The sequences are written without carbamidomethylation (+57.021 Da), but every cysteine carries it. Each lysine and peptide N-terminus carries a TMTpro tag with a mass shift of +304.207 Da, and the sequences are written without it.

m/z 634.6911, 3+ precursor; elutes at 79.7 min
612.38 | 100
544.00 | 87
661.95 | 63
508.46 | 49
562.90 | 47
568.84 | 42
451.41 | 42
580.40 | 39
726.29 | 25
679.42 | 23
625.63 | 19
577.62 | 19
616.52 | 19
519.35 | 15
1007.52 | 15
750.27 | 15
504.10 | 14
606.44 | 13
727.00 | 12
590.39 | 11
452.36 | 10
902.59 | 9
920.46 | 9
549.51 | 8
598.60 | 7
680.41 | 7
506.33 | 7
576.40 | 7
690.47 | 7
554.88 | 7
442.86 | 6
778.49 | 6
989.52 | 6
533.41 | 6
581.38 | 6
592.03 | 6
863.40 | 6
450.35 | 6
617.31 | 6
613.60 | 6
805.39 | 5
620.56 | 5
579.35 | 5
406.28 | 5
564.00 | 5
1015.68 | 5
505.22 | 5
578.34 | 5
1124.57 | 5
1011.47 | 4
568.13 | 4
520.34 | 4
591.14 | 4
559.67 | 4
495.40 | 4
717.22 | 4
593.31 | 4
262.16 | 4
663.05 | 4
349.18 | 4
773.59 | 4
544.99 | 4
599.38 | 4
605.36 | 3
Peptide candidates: {"SIEMMDIVVEK": "99%"}
Mods: only the fixed ones; Error: +0.8 ppm; Protein's organism: Homo sapiens; Stretches of unproven order: S1-M5
Peaks accounted for:
451.41 → y(1)
452.36 → y(1) iso1
504.10 → y(6) 2+
506.33 → b(6) 2+
562.90 → b(7) 2+
580.40 → y(2)
581.38 → y(2) iso1
606.44 → a(3)
612.38 → b(8) 2+
616.52 → b(3)-H2O
661.95 → b(9) 2+
679.42 → y(3)
680.41 → y(3) iso1
726.29 → b(10) 2+
778.49 → y(4)
1011.47 → b(6)
1124.57 → b(7)

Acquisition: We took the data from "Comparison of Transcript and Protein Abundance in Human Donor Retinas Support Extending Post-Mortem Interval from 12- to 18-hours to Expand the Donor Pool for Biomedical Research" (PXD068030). Sample from Homo sapiens. Experimental condition: material: retina (macular punch inferior to fovea); mixed in multiplex: post-mortem interval 12 h and 18 h, 7 donors; fraction: high pH fraction 27% acetonitrile. Digestion protease: trypsin. Peptides were fragmented with CID and the spectra were recorded on Orbitrap Eclipse. The fragment scans are low resolution (about ±0.5 m/z).